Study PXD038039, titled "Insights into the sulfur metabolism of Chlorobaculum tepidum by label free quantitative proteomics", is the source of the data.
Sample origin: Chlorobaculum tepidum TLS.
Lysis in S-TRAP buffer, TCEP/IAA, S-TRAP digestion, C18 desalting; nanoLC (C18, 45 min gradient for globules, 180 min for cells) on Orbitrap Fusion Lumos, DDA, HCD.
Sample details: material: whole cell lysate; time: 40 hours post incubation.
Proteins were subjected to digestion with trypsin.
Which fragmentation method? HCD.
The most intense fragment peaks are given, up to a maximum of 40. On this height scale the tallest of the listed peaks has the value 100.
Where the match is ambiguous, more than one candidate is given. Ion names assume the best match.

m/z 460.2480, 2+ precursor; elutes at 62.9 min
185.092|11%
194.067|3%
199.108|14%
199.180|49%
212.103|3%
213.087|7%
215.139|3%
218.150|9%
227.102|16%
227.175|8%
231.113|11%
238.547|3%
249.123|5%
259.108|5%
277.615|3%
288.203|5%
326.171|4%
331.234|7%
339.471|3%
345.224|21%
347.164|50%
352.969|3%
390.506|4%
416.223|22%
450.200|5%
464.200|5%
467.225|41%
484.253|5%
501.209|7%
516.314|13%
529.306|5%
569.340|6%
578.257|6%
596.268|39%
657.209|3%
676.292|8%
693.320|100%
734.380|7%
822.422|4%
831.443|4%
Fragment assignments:
- internal PE-CO, 199.108
- a2, 199.180
- internal PE, 227.102
- b2, 227.175
- y5++, 347.164
- y3-NH3, 450.200
- y3, 467.225
- y4-H2O, 578.257
- y4, 596.268
- y5-NH3, 676.292
- y5, 693.320
Potential peptides:
1. ILPEYER - favoured, 80%
Observed mass: 918.481 Da